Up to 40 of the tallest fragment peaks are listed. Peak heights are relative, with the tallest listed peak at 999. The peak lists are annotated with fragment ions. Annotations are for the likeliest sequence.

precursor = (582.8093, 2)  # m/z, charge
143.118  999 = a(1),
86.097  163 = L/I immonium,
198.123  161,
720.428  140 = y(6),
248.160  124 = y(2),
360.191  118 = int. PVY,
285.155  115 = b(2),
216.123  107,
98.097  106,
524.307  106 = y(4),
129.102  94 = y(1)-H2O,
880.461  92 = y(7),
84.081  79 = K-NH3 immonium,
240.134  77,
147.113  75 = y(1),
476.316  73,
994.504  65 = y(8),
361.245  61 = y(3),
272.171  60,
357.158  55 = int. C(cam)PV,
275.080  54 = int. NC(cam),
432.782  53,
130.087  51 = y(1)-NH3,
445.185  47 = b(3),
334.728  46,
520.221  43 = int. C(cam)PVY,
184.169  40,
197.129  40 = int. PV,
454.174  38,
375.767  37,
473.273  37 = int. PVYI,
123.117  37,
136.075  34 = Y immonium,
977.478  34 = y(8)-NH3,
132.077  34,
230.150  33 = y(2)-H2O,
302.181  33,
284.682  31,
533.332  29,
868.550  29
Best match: (cam)-INC(cam)PVYITK, probable, 90%
PTMs: carbamidomethylation on the N-terminus and carbamidomethylation on C3
Formula: C52H85N13O15S
Calculated monoisotopic mass: 1163.6009 Da
Precursor error: +2.7 ppm
Backbone bonds with an ion: 7 of 8
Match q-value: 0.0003

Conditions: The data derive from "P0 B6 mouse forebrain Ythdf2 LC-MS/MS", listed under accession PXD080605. organism=Mus musculus. Recorded for this sample: strain: C57BL/6; material: forebrain; time: postnatal day 0; genotype: wild type; treatment: Ythdf2 antibody pull-down; extract: co-immunoprecipitation, in-gel digest. The protease here was trypsin. Instrument: Q Exactive Plus (fragmentation by HCD).